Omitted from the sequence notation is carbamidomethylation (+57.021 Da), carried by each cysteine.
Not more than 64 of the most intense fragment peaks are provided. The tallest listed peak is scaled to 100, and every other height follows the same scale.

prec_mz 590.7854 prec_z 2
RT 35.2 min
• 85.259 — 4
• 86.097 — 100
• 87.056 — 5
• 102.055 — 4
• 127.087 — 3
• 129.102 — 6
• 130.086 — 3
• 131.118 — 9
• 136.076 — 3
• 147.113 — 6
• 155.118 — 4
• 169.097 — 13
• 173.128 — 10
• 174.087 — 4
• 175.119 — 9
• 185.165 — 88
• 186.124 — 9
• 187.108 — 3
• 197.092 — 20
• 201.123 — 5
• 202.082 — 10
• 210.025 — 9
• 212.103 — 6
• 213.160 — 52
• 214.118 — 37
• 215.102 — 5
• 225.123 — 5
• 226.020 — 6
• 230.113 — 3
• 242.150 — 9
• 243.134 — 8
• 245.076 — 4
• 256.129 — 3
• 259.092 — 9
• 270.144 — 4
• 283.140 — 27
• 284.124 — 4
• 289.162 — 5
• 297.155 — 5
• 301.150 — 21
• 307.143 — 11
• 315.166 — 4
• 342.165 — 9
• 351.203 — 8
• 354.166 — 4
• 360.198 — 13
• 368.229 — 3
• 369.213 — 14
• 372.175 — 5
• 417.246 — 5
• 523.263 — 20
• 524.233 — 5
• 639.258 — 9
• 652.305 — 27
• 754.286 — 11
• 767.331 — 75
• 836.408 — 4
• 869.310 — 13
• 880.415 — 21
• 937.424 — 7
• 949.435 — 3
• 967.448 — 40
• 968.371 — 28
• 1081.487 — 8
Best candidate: VNSIDEYANR
Match probability: 99%
PTMs: none
Bond coverage: 9 of 9
Protein match: Spectrin alpha chain (PLOB_00023024, A0ABN8NM60)
Residues: 526-535
Labelled peaks: immonium L/I 86.097, immonium N 87.056, immonium E 102.055, immonium Y 136.076, SI-CO internal 173.128, NS-CO internal 174.087, y1 175.119, a2 186.124, b2-NH3 197.092, SI internal 201.123, NS internal 202.082, b2 214.118, DE internal 245.076, b3-H2O 283.140, b3-NH3 284.124, y2 289.162, NSI-H2O internal 297.155, b3 301.150, NSI internal 315.166, y3 360.198, y4 523.263, y5 652.305, y6 767.331, y7 880.415, y8-H2O 949.435, y8 967.448, y9 1081.487

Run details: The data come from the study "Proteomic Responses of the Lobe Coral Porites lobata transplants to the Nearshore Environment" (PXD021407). The sample material stems from Porites lobata. Conditions of this sample: material: coral fragment; extract: host S9 post-mitochondrial protein fraction, tryptic digest. Proteins were digested with trypsin. Spectra were acquired by HCD fragmentation; the instrument was Q Exactive.